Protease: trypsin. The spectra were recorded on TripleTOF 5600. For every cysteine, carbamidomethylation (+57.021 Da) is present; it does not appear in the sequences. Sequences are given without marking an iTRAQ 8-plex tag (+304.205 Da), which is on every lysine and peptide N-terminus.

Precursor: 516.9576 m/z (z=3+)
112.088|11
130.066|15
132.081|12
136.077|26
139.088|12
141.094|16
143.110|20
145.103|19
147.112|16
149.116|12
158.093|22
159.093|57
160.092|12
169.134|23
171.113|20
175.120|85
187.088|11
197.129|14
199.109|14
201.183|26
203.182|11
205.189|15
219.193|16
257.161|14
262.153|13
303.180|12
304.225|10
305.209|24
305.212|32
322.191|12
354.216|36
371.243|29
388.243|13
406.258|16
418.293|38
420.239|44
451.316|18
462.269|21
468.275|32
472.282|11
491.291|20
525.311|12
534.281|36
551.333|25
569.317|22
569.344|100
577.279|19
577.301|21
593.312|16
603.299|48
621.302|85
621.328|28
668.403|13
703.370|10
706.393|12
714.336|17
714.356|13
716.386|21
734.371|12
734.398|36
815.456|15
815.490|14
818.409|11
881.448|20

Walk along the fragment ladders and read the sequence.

With a charge of 3+, the precursor at m/z 516.9576 amounts to 1547.851 Da as a neutral molecule.

y ions: C-terminus first, starting mass water plus a proton (19.018):
y1 175.120: +156.102 = R
y3 371.243: +196.123 = a gap that may be P + V (this step gives no order)
y4 472.282: +101.039 = T
y5 569.344: +97.062 = P
y6 668.403: +99.059 = V
y7 815.490: +147.087 = F
The whole peptide (MH+) lies 733.37 above the last y ion, matching unidentified residues

b ions in order from the N-terminus, measured from a proton (1.007):
b1 420.239: +419.232 = D with the terminal +304.21
b2 534.281: +114.042 = N
b4 734.398: +200.117 = a gap that may be L/I + S, or T + V (this step gives no order)

These singly charged ions give only part of the sequence: DN<200.117>FVPT<196.123>R.

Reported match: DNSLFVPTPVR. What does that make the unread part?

The gap of 200.117 is SL, calculated 200.116.
The gap of 196.123 is PV, calculated 196.121.
Calculated mass 1547.861 Da; observed 1547.851 Da.

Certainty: high, 99%
Annotated peaks:
y1 175.120
y3 371.243
y4 472.282
y5 569.344
y6 668.403
y7 815.490
b1 420.239
b2 534.281
b4 734.398
y1-NH3 158.093
y2-NH3 257.161
y3-NH3 354.216
y5-H2O 551.333
b3-H2O 603.299
b4-H2O 716.386
a3 593.312
Imm-R-NH3 112.088
whole tag 305.212